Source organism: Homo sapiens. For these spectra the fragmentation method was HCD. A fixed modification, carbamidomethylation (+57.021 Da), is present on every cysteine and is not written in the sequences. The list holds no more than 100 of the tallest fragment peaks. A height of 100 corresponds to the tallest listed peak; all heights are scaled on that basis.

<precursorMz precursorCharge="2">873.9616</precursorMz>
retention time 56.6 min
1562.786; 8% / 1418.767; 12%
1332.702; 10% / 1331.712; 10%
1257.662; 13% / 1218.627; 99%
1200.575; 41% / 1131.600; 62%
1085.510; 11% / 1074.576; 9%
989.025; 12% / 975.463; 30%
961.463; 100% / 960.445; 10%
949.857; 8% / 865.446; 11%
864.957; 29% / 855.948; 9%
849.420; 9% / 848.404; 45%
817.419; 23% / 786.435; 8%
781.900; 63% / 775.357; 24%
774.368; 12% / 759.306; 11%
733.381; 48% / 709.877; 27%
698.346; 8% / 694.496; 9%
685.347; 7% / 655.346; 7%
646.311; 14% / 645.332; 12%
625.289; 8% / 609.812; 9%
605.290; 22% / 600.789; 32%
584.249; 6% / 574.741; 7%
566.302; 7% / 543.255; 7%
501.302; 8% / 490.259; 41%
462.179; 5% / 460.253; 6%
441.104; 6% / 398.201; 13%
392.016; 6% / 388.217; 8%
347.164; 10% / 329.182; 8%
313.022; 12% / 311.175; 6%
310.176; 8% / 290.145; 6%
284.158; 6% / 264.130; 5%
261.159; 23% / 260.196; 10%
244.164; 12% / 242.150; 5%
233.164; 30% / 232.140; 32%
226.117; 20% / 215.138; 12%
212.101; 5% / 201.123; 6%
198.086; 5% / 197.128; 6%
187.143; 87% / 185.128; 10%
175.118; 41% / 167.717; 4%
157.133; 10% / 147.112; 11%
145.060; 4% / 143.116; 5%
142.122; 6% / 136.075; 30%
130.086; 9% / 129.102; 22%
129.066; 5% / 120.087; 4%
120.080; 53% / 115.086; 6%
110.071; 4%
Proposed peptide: LAGSSLSGILDKDLSDR
Probability correct: 0.99
Modifications: none
Molecular formula: C73H127N21O28
Theoretical neutral mass: 1745.9159 Da
Cleavages seen: 15 of 16
Taxon: Homo sapiens
Precursor neutral mass: 1745.909 Da
Residues the ladder does not order: L14-S15
Assigned peaks: [(1218.627, "y11"), (781.900, "y15²⁺"), (1131.600, "y10"), (733.381, "y6"), (848.404, "y7"), (490.259, "y4"), (175.118, "y1"), (864.957, "precursor-H2O²⁺"), (709.877, "y13²⁺"), (817.419, "y16²⁺"), (605.290, "y5"), (398.201, "b5-H2O"), (1257.662, "b13"), (865.446, "precursor-NH3²⁺"), (185.128, "b2"), (157.133, "a2"), (1331.712, "y12"), (1074.576, "y9"), (609.812, "y11²⁺"), (329.182, "b4"), (1562.786, "y15"), (786.435, "b9"), (655.346, "b8-H2O"), (566.302, "y10²⁺"), (201.123, "internal SL"), (290.145, "y2"), (242.150, "b3"), (129.066, "internal AG"), (145.060, "internal GS")]